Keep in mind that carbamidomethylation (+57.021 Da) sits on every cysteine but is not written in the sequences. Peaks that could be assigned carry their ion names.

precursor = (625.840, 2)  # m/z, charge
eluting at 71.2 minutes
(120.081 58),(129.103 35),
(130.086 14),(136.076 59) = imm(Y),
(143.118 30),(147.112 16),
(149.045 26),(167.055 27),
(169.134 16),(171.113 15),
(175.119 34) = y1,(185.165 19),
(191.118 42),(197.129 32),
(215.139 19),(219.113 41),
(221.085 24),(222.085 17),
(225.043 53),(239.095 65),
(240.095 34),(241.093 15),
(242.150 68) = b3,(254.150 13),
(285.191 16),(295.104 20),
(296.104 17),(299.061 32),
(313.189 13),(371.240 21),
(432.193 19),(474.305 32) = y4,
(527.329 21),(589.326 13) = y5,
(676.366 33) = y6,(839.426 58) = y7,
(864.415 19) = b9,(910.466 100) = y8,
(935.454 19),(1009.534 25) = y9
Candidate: AGLVAYSDSIVR
Chance of being right: 99%
Mods: none | Chemical formula: C55H91N15O18 | Explained intensity: 36% | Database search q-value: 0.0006 | Neutral mass: 1249.665 Da | Order not fixed by the main ion series: A1-L3, I10-V11

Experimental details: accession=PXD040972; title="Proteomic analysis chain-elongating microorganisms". Conditions of this sample: organism: Clostridium kluyveri-dominated enrichment culture; material: cell pellet; medium: mineral medium. Digest: trypsin. Note that the data were acquired on Q Exactive with HCD fragmentation.